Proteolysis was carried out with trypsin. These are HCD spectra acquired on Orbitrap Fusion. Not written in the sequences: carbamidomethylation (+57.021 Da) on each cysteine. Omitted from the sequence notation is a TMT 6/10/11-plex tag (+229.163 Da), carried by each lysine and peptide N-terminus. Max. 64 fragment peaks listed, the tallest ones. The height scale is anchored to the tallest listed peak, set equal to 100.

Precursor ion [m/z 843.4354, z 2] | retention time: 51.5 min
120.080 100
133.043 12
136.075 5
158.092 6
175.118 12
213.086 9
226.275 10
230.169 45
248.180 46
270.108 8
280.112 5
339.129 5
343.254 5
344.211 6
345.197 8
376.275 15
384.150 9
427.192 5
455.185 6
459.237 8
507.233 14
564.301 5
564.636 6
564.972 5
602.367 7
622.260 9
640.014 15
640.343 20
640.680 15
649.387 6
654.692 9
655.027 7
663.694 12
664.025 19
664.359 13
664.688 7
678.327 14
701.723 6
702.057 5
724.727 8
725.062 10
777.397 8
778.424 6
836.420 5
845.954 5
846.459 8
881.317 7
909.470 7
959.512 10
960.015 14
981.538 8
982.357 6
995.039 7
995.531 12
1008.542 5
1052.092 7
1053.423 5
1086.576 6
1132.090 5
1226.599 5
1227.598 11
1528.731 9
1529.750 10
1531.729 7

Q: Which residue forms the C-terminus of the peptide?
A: Lysine [K].

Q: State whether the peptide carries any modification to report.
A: Nope.

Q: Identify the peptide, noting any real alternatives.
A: DGFEVMECIK (99%)

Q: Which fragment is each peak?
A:
120.080 → imm F
133.043 → imm C(cam)
230.169 → intact tag
345.197 → b1
376.275 → y1
649.387 → y3
678.327 → b4
777.397 → b5
778.424 → y4
909.470 → y5
1008.542 → y6

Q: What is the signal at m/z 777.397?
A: At m/z 777.397 the ion is b5, which denotes the first 5 residues (DGFEV), charge 1+.

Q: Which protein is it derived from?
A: WD repeat-containing protein 70 (WDR70, Q9NW82), residues 259 to 268.

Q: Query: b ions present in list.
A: b1, b4 and b5.